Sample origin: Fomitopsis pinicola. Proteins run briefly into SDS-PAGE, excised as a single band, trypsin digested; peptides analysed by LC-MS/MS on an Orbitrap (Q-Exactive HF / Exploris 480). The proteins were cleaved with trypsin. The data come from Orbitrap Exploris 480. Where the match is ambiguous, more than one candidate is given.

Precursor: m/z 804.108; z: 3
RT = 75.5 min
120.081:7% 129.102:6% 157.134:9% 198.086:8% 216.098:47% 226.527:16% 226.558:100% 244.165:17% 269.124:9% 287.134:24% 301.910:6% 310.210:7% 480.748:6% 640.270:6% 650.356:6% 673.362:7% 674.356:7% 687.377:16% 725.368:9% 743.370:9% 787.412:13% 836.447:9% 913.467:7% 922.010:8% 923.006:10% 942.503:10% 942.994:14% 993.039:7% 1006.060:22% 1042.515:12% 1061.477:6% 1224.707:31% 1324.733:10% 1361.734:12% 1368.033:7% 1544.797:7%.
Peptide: NTALPAPDVAVHPLLVDPSSVAAR [very likely]
Modifications: none
Chemical formula: C107H176N30O33
Intensity explained: 35%
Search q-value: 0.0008
Measured neutral mass: 2409.302 Da
Residues the ladder does not order: N1-T2, P5-A6, P7-V11, P13-D17, P18-R24
Peaks accounted for:
120.081:7% [unknown] 129.102:6% [unknown] 157.134:9% [unknown] 198.086:8% [b2-H2O] 216.098:47% [b2] 226.527:16% [unknown] 226.558:100% [unknown] 244.165:17% [unknown] 269.124:9% [b3-H2O] 287.134:24% [b3] 301.910:6% [unknown] 310.210:7% [unknown] 480.748:6% [unknown] 640.270:6% [unknown] 650.356:6% [unknown] 673.362:7% [unknown] 674.356:7% [unknown] 687.377:16% [y7] 725.368:9% [unknown] 743.370:9% [unknown] 787.412:13% [unknown] 836.447:9% [unknown] 913.467:7% [unknown] 922.010:8% [y18++] 923.006:10% [unknown] 942.503:10% [unknown] 942.994:14% [unknown] 993.039:7% [unknown] 1006.060:22% [y20++] 1042.515:12% [unknown] 1061.477:6% [unknown] 1224.707:31% [y12] 1324.733:10% [unknown] 1361.734:12% [y13] 1368.033:7% [unknown] 1544.797:7% [unknown].